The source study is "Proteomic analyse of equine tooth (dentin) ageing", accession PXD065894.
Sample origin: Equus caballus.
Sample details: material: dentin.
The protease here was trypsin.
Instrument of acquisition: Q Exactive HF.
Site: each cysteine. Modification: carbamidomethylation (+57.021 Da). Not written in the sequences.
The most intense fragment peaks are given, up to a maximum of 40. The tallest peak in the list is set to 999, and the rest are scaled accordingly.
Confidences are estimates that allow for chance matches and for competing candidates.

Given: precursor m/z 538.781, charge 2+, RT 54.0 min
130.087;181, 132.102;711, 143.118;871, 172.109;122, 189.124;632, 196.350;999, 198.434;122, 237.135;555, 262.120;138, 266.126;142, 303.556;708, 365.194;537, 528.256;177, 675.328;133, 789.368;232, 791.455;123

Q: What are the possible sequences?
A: VHQYFNVGL 99%

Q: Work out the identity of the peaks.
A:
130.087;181 [?], 132.102;711 [y(1)], 143.118;871 [?], 172.109;122 [?], 189.124;632 [y(2)], 196.350;999 [?], 198.434;122 [?], 237.135;555 [b(2)], 262.120;138 [FN internal], 266.126;142 [HQ internal], 303.556;708 [?], 365.194;537 [b(3)], 528.256;177 [b(4)], 675.328;133 [b(5)], 789.368;232 [b(6)], 791.455;123 [?]

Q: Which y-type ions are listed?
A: y1 and y2.

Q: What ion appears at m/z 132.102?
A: m/z 132.102 is labelled y(1), which refers to the last residue (L), charge 1+.

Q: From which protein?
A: Complement C3 (C3, Q2UVX4, Bos taurus), residues 1461 to 1469; it is shared, with other genes numbering 1.